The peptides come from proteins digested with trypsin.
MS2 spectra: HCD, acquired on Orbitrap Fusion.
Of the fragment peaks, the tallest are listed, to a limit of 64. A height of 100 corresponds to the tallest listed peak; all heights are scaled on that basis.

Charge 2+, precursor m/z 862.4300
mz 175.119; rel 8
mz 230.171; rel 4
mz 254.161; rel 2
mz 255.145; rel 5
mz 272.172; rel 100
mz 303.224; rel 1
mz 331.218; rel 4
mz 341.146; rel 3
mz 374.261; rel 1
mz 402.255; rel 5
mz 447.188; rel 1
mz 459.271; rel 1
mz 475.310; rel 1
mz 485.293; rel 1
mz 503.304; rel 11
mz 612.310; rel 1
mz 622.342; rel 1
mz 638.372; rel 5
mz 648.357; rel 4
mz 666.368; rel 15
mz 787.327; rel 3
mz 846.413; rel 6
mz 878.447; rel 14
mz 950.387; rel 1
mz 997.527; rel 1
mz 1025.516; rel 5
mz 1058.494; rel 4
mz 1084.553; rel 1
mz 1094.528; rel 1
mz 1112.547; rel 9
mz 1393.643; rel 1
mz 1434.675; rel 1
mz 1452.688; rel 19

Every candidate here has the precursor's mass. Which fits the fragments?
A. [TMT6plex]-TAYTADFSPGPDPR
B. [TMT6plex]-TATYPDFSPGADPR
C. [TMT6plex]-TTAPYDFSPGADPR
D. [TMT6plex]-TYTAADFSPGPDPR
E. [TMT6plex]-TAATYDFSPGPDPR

[TMT6plex]-TATYPDFSPGADPR (B).

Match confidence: 0.99
Peak labels: {"y2": 272.172, "b12": 1452.688, "b4": 666.368, "b6": 878.447, "b3": 503.304, "b8": 1112.547, "y1": 175.119, "y8": 846.413, "a4": 638.372, "y2-NH3": 255.145, "b7": 1025.516, "b2": 402.255, "y10": 1058.494, "whole tag": 230.171, "b1": 331.218, "b4-H2O": 648.357, "internal-PGAD": 341.146, "y2-H2O": 254.161, "a8": 1084.553, "b3-H2O": 485.293, "a1": 303.224, "b8-H2O": 1094.528, "a7": 997.527, "b12-H2O": 1434.675, "y13": 1393.643, "y6": 612.310, "a3": 475.310, "internal-PDFS": 447.188, "a2": 374.261}